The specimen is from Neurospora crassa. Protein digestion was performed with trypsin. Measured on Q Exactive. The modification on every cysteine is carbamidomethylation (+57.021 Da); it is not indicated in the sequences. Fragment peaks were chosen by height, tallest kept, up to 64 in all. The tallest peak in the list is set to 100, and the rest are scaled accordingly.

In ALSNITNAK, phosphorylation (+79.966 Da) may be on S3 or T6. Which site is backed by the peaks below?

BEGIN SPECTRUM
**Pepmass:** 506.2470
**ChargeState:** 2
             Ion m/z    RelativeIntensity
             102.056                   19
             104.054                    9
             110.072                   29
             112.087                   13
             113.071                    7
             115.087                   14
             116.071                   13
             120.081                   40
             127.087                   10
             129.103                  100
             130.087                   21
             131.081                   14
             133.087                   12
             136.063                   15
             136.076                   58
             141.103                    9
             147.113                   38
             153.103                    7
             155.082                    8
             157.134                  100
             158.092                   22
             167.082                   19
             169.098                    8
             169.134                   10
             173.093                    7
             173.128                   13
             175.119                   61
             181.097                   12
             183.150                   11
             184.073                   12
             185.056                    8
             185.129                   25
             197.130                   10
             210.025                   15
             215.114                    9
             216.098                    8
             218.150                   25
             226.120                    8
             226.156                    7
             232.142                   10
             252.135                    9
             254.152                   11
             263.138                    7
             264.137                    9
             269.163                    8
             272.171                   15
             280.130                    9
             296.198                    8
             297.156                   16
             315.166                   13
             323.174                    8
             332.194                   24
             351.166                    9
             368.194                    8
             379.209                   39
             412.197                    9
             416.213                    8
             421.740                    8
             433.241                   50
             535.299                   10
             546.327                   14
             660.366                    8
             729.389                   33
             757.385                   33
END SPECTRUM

The ions y4 at 433.241, y5 at 546.327 and y6 at 660.366 fit S3 and not T6. It sits on S3: ALS(ph)NITNAK.

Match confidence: 0.99
Peak assignments:
  129.103 y1-H2O
  130.087 y1-NH3
  147.113 y1
  157.134 a2
  185.129 b2
  218.150 y2
  254.152 b3-H3PO4
  315.166 y3-NH3
  332.194 y3
  368.194 b4-H3PO4
  416.213 y4-NH3
  421.740 y8-H3PO4²⁺
  433.241 y4
  546.327 y5
  660.366 y6
  729.389 y7-H3PO4